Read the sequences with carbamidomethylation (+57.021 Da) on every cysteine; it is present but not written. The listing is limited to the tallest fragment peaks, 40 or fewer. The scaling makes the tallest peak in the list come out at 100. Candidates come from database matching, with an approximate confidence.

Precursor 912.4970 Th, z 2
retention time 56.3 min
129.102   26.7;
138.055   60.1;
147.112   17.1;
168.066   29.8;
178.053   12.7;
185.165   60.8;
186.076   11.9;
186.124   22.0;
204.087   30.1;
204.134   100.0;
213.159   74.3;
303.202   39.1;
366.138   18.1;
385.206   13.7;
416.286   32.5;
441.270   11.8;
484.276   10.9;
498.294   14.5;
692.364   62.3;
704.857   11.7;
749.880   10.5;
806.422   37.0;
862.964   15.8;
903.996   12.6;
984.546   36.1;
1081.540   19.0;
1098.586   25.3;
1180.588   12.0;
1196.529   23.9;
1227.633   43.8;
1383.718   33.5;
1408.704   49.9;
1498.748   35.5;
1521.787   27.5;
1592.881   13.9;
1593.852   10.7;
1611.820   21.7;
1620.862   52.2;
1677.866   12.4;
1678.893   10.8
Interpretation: VLLDGVQ(+0.98)NPRAEDLVGK - 0.98
PTMs: deamidation on Q7
Monoisotopic mass: 1822.9789 Da
Error: +0.3 ppm
Explained intensity: 76%
Protein's organism: Homo sapiens
Residues whose order the peaks leave open: P9-D13
Peak identities:
- y(1), 147.112
- y(2), 204.134
- y(3), 303.202
- y(4), 416.286
- y(9), 984.546
- y(10), 1098.586
- y(11), 1227.633
- y(13), 1383.718
- y(13)^2, 692.364
- y(14), 1498.748
- y(14)^2, 749.880
- y(15), 1611.820
- y(15)^2, 806.422
- y(16)^2, 862.964
- b(2), 213.159
- b(4), 441.270
- b(5), 498.294
- b(13), 1408.704
- b(13)^2, 704.857
- b(14), 1521.787
- b(15), 1620.862
- b(16), 1677.866
- y(1)-H2O, 129.102
- y(2)-H2O, 186.124
- a(2), 185.165
- int LDGV, 385.206

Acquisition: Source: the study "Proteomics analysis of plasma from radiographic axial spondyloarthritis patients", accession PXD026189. The biological source of the sample is Homo sapiens. Sample conditions: material: depleted plasma; treatment: adalimumab; clinical group: axial spondyloarthritis, non-responder. The digesting enzyme was trypsin. Spectrometer: Q Exactive HF.